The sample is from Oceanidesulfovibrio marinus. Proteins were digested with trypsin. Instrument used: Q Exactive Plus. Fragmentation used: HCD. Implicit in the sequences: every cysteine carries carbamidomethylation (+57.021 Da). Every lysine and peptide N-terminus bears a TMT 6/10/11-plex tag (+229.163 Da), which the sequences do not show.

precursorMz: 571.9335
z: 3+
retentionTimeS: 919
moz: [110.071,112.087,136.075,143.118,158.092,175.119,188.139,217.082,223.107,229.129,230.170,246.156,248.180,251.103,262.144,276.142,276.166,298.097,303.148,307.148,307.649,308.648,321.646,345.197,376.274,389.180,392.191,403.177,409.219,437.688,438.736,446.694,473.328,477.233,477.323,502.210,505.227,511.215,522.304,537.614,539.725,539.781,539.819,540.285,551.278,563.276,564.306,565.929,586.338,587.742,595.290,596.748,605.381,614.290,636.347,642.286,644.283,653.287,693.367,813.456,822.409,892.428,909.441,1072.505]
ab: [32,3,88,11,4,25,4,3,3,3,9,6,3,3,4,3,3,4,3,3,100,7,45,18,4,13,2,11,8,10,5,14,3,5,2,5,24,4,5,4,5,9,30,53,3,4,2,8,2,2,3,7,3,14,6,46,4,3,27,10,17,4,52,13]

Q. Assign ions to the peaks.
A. y(1) +R at 175.119; y(2) +A at 246.156; y(3) +Y at 409.219; y(4) +L at 522.304; y(5) +N at 636.347; y(6) +G at 693.367; y(7) +E at 822.409; y(8) +S at 909.441; y(9) +Y at 1072.505; b(1) +D at 345.197; b(2) +C at 505.227; b(3) +H at 642.286; b(3)++ at 321.646; b(4)++ +Y at 403.177; b(5)++ +S at 446.694; b(6)++ +E at 511.215; b(7)++ +G at 539.725; b(8)++ +N at 596.748; b(9)++ +L at 653.287; y(1)-NH3 at 158.092; y(2)-NH3 at 229.129; y(3)-NH3 at 392.191; b(5)-H2O++ at 437.688; b(6)-H2O++ at 502.210; b(8)-H2O++ at 587.742; b(9)-H2O++ at 644.283; a(2) at 477.233; a(3) at 614.290; prec-H2O+++ at 565.929; SE internal at 217.082; YS-CO internal at 223.107; YS internal at 251.103; CH internal at 298.097; immonium H at 110.071; immonium R-NH3 at 112.087; immonium Y at 136.075; intact tag at 230.170

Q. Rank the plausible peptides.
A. DCHYSEGNLYAR
P(correct): 0.99